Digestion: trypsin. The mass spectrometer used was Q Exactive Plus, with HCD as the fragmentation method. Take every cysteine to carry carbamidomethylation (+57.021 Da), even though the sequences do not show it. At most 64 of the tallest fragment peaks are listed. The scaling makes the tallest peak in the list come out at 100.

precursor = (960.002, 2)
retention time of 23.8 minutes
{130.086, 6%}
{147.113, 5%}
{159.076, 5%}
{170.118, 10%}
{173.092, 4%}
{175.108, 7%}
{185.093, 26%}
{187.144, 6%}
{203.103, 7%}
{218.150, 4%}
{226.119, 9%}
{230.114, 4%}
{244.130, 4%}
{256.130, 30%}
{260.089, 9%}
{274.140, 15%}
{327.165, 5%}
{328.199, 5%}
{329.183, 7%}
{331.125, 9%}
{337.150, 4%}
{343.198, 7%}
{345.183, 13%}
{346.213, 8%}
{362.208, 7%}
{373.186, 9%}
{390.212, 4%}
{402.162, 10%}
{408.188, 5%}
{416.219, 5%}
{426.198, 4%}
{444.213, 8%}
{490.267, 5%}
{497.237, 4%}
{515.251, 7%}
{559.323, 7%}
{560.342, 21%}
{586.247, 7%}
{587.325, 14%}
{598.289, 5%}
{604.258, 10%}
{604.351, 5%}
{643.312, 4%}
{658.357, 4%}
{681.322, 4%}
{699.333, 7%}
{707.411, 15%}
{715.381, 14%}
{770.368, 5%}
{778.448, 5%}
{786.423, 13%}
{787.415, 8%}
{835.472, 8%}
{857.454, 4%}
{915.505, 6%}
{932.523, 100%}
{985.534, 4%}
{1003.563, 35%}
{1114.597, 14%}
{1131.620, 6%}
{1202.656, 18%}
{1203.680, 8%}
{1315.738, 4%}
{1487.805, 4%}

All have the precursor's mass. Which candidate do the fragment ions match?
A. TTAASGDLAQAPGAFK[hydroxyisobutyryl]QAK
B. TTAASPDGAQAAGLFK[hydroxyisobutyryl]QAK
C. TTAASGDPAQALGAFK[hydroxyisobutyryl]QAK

Answer: A

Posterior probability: 0.90
Fragment assignments: 130.086 [y1-17], 147.113 [y1], 159.076 [int AS], 173.092 [int TA], 175.108 [a2], 185.093 [b2-18], 203.103 [b2], 218.150 [y2], 226.119 [int APG], 230.114 [int AAS], 244.130 [int TAA], 256.130 [b3-18], 260.089 [int SGD], 274.140 [b3], 327.165 [b4-18], 328.199 [y3-18], 329.183 [y3-17], 331.125 [int ASGD], 343.198 [int K[hydroxyisobutyryl]Q], 345.183 [b4], 346.213 [y3], 362.208 [int FK[hydroxyisobutyryl]], 373.186 [int PGAF], 490.267 [int FK[hydroxyisobutyryl]Q], 560.342 [y4], 586.247 [b7-18], 587.325 [int PGAFK[hydroxyisobutyryl]], 604.258 [b7], 699.333 [b8-18], 707.411 [y5], 715.381 [int PGAFK[hydroxyisobutyryl]Q], 770.368 [b9-18], 778.448 [y6], 835.472 [y7], 915.505 [y8-17], 932.523 [y8], 1003.563 [y9], 1114.597 [y10-17], 1131.620 [y10], 1202.656 [y11], 1315.738 [y12], 1487.805 [y14]